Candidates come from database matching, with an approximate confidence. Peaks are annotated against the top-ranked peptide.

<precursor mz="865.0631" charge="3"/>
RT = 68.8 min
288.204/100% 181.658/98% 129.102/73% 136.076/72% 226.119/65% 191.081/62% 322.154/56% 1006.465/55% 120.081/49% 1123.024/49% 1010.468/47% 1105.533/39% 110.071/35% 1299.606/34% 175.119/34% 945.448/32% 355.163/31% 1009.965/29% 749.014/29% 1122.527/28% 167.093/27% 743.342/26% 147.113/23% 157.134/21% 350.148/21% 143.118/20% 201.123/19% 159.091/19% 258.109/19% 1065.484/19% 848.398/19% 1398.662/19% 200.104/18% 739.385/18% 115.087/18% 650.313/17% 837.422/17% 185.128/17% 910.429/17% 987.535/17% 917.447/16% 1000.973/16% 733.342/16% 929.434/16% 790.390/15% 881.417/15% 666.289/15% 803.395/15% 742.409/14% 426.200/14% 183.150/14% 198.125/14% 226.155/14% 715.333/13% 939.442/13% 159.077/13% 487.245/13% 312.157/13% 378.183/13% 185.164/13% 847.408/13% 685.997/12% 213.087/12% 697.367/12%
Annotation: imm. H (110.071) | imm. Y (136.076) | imm. W (159.091) | y1+ (175.119) | int EAG (258.109) | y2+ (288.204) | a2+ (322.154) | b2+ (350.148) | int PQE (355.163) | int PQEA (426.200) | y10++ (650.313) | y6-H2O+ (715.333) | y6+ (733.342) | y14++ (881.417) | y16++ (945.448) | y17-H2O++ (1000.973) | y8+ (1006.465) | y17++ (1009.965) | y17++ 13C (1010.468) | y18-NH3++ (1065.484) | y9+ (1105.533) | y19++ (1122.527) | y19++ 13C (1123.024) | y10+ (1299.606) | y11+ (1398.662)
Putative IDs:
  YWPQEAGEYAVH(+57.02)VLC(+57.02)NSEDIR (confidence 0.90)
PTMs: carbamidomethylation on H12 and carbamidomethylation on C15
Elemental formula: C114H165N31O37S
Precursor error: -1.1 ppm
Intensity explained: 48%
Bonds covered: 11 of 20
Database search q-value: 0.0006
Precursor neutral mass: 2592.167 Da

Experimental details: The sample analysed here came from Mus musculus. The sample: material: keratinocytes; genotype: Cre-inducible TurboID-MAP3K1 transgenic. Cleaved with trypsin. Fragmentation was carried out by HCD, with Orbitrap Eclipse as the instrument.